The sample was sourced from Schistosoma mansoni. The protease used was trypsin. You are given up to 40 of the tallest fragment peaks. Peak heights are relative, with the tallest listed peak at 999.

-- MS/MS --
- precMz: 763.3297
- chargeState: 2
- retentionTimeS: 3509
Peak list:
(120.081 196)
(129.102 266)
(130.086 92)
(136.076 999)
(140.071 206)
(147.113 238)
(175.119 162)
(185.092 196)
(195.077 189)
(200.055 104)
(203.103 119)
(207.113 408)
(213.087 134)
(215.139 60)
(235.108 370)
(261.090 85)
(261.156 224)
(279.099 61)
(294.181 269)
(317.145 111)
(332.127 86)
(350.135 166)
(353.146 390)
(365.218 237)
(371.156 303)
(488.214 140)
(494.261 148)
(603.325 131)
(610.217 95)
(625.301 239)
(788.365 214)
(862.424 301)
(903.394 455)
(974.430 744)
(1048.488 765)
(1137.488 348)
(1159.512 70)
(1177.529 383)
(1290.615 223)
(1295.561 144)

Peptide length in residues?
Residues: 13.

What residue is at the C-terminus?
Lysine, K.

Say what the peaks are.
147.113 is y1 +K; 294.181 is y2 +F; 365.218 is y3 +A; 494.261 is y4 +E; 625.301 is y5 +M; 788.365 is y6 +Y; 903.394 is y7 +D; 974.430 is y8 +A; 1137.488 is y9 +Y; 1295.561 is y11 +GT; 129.102 is y1-H2O; 130.086 is y1-NH3; 213.087 is b2-H2O; 371.156 is b4-H2O; 203.103 is a2; 207.113 is internal YA-CO; 235.108 is internal YA; 261.090 is internal ME; 279.099 is internal DY; 332.127 is internal MEA; 350.135 is internal YAD; 120.081 is F immonium; 136.076 is Y immonium

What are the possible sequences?
ETGTYADYMEAFK
Confidence: confident, 99%
Lower-ranked matches: -